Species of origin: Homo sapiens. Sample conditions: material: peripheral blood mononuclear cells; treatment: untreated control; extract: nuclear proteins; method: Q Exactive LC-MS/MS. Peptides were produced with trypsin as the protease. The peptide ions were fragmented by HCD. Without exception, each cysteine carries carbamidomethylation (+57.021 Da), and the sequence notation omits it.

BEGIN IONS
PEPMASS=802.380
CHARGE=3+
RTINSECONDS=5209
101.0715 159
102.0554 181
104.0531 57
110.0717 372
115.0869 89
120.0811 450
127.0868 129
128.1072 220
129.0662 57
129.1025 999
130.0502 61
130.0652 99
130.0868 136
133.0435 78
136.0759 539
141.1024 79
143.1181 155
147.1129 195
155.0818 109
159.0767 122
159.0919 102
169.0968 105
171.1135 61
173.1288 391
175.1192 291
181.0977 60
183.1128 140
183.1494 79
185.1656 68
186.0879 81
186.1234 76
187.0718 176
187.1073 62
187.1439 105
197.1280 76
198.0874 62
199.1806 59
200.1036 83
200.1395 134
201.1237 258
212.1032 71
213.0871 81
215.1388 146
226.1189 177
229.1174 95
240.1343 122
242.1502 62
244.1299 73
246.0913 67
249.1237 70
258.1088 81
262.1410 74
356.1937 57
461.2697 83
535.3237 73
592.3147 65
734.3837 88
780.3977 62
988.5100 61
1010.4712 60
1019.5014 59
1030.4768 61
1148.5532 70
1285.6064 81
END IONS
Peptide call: VTGEADVEFATHEDAVAAMAKDK - very likely, 90%
Molecular formula: C102H161N27O38S
Theoretical neutral mass: 2404.1217 Da
Explained intensity: 47%
Bonds covered: 9 of 22
From protein: Heterogeneous nuclear ribonucleoprotein H2 (HNRNPH2, P55795)
Residues: 327-349
Taxon: Homo sapiens
Observed mass: 2404.118 Da
Order not shown by the fragments: V1-T2, G3-T11, D14-V16, A20-K21
Annotation:
  129.10 y(1)-18
  120.08 imm. F
  173.13 a(2)
  110.07 imm. H
  201.12 b(2)
  147.11 y(1)
  102.06 imm. E
  183.11 b(2)-18
  130.09 y(1)-17
  240.13 b(3)-18
  734.38 y(7)
  461.27 y(4)
  258.11 int GEA
  1285.61 y(12)
  262.14 y(2)
  244.13 y(2)-18
  1148.55 y(11)
  592.31 y(5)
  242.15 int AVA
  187.11 y(3)-17^2
  1019.50 y(10)
  104.05 imm. M